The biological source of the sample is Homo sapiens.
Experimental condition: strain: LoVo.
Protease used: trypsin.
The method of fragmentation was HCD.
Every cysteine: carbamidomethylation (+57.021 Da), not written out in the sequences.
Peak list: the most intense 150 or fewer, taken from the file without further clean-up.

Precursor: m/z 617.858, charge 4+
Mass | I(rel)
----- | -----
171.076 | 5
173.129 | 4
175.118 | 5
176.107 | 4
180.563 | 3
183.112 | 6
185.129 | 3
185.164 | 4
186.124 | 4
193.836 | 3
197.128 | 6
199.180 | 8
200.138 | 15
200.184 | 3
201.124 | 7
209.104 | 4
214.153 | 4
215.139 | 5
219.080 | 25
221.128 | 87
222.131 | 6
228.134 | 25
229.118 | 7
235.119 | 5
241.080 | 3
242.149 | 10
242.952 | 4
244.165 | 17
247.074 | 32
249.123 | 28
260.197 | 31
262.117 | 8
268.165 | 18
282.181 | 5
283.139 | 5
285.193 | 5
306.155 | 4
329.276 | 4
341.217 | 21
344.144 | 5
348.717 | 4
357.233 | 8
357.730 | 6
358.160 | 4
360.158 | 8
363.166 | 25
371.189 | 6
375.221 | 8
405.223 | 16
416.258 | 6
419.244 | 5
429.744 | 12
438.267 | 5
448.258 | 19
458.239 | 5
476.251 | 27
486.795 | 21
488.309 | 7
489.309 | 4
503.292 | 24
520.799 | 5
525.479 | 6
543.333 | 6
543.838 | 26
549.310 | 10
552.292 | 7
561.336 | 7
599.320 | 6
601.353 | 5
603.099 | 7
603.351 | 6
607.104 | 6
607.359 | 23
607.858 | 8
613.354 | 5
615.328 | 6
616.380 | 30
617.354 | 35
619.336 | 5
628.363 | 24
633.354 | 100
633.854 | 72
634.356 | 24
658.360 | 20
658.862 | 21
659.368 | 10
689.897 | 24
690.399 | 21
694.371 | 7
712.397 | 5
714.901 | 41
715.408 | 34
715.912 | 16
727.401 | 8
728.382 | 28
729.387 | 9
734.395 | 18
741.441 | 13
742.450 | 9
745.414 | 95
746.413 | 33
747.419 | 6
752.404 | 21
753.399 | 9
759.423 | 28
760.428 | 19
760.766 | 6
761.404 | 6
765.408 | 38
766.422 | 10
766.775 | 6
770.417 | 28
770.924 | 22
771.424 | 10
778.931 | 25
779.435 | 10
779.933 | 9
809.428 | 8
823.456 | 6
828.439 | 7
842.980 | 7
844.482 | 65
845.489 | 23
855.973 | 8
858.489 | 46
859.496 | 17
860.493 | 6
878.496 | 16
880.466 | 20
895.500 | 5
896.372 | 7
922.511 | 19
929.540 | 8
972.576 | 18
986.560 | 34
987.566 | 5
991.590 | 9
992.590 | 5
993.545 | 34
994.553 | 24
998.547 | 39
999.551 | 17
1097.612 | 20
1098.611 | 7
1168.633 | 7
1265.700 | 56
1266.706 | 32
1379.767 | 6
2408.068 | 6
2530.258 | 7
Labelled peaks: {"175.118": "y1", "416.258": "y3", "503.292": "y4", "745.414": "y6", "844.482": "y7", "972.576": "y8", "486.795": "y8++", "543.333": "y9++", "658.360": "y11++", "714.901": "y12++", "778.931": "y13++", "842.980": "y14++", "520.799": "b8++", "727.401": "y6-H2O", "728.382": "y6-NH3", "770.417": "y13-NH3++", "448.258": "b7-NH3++", "613.354": "precursor-H2O++++", "344.144": "int(LDD)", "658.862": "y11++ isotope", "659.368": "y11++ 2nd isotope", "715.408": "y12++ isotope", "715.912": "y12++ 2nd isotope", "729.387": "y6-NH3 isotope", "746.413": "y6 isotope", "747.419": "y6 2nd isotope", "770.924": "y13-NH3++ isotope", "771.424": "y13-NH3++ 2nd isotope", "779.435": "y13++ isotope", "779.933": "y13++ 2nd isotope", "845.489": "y7 isotope"}
What it could be:
#1 (carb)-KKEELLKQLDDLKVELSQLR, 0.90
#2 KKEELLK(carb)QLDDLKVELSQLR, 0.10
Modifications: carbamylation on the N-terminus
Elemental formula: C108H190N30O35
Matched intensity: 27%
Cleavages seen: 11 of 19
Protein's organism: Homo sapiens
Precursor neutral mass: 2467.403 Da